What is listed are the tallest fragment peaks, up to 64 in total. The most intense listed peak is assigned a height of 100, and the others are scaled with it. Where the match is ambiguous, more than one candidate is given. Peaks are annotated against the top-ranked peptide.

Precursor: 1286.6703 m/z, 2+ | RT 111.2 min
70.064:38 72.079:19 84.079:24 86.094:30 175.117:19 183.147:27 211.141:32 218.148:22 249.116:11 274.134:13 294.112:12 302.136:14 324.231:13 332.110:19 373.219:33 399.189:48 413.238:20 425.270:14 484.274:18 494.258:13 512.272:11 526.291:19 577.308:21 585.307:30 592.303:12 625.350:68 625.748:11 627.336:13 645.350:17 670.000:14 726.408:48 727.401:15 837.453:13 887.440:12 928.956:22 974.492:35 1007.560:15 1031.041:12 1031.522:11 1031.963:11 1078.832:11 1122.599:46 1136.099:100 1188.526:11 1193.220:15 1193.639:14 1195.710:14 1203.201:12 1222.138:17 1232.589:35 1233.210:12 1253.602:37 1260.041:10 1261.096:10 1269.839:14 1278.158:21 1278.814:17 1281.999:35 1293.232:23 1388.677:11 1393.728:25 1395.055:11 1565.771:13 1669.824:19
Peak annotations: 70.064 (imm. P), 72.079 (imm. V), 86.094 (imm. L/I), 175.117 (y1), 302.136 (b3), 324.231 (PII internal), 373.219 (y3), 399.189 (b4), 484.274 (a5), 494.258 (b5-H2O), 512.272 (b5), 577.308 (y5), 625.350 (b6), 726.408 (b7), 837.453 (y7), 974.492 (y18++), 1007.560 (y9), 1031.041 (y19++), 1122.599 (y10), 1136.099 (y21++), 1193.639 (y11), 1278.158 (p-NH3++), 1393.728 (y13), 1565.771 (b15)
Candidate peptides:
- SDVPIITPNELAEADGLLFGFPTR (confident, 99%)
Mods: none
Elemental formula: C117H182N28O37
Theoretical neutral mass: 2571.3221 Da
Explained intensity: 50%
Bond coverage: 13 of 23
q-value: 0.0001
Observed mass: 2571.326 Da
Stretches of unproven order: S1-V3, P8-L11, A12-E13, G16-L17, L18-F19, G20-F21, P22-T23

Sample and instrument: The sample was prepared from Morus alba. Experimental condition: material: suspension culture cells; extract: total protein, phenol extraction, tryptic digest. Enzymatic digestion was performed using trypsin. For these measurements the instrument was 6550 iFunnel Q-TOF LC/MS and fragmentation was done by CID.